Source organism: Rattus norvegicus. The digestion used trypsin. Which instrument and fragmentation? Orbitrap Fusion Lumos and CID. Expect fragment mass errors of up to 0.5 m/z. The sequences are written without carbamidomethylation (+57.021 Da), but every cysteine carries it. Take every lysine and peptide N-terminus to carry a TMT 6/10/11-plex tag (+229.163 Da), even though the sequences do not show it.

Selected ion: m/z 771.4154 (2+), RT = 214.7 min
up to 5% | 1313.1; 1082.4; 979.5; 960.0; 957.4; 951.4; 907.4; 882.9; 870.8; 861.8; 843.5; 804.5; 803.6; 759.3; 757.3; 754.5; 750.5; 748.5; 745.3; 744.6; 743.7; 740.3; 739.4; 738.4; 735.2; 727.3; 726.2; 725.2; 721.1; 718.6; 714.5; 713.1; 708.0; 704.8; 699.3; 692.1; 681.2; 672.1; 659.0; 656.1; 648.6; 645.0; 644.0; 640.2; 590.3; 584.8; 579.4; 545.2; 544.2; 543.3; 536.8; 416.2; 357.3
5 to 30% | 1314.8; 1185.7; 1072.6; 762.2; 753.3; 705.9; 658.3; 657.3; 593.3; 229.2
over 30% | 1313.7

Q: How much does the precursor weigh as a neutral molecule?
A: Neutral mass: 1540.816 Da; formula: (m/z − 1.00728) × 2.

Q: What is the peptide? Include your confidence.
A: EIELENDLQPL, 99%

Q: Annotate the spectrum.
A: 229.2 [y2 +PL], 357.3 [y3 +Q], 714.5 [b4], 843.5 [b5 +E], 1072.6 [b7 +ND], 1185.7 [b8 +L], 1313.7 [b9 +Q], 1314.8 [b9 13C]

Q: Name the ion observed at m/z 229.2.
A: m/z: 229.2 | Ion: y2 | Description: the last 2 residues (PL), charge 1+

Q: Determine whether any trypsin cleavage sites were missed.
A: Missed sites: 0.

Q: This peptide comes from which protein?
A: Tubulin-specific chaperone E (Tbce, Q5FVQ9), residues 499 to 509 (not unique: other genes encoding it, 1).

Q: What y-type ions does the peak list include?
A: y2 and y3.